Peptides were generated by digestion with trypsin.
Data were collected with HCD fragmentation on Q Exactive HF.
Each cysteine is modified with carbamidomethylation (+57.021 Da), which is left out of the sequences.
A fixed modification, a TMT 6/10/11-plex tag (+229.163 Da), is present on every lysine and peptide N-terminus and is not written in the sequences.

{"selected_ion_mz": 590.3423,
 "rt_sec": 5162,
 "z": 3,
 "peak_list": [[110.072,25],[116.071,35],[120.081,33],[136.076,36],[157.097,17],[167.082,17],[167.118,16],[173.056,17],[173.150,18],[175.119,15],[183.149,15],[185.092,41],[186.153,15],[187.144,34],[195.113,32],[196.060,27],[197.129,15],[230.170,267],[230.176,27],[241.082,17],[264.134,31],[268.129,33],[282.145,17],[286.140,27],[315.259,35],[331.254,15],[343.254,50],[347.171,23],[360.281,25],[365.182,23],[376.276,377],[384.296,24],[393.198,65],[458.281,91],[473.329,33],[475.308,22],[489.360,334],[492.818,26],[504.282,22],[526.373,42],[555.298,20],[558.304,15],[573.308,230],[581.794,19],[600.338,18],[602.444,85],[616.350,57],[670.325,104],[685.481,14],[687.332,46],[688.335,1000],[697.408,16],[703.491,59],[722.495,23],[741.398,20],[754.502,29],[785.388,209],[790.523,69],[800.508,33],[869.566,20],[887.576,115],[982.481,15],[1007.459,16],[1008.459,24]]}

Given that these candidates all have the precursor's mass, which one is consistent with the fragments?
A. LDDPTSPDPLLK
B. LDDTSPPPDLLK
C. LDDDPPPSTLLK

(C)
Looking at matched b and y ions, we get 6 for A, 6 for B and 12 for C.

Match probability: 0.99
Marked peaks: 157.097 int(PS-CO), 167.082 int(PS-H2O), 167.118 int(PP-CO), 185.092 int(PS), 195.113 int(PP), 230.170 intact tag, 264.134 int(PPS-H2O), 268.129 int(PST-H2O), 282.145 int(PPS), 286.140 int(PST), 315.259 a1, 343.254 b1, 376.276 y1, 458.281 b2, 489.360 y2, 492.818 y7²⁺, 555.298 b3-H2O, 573.308 b3, 602.444 y3, 670.325 b4-H2O, 685.481 y4-H2O, 688.335 b4, 703.491 y4, 785.388 b5, 790.523 y5, 869.566 y6-H2O, 887.576 y6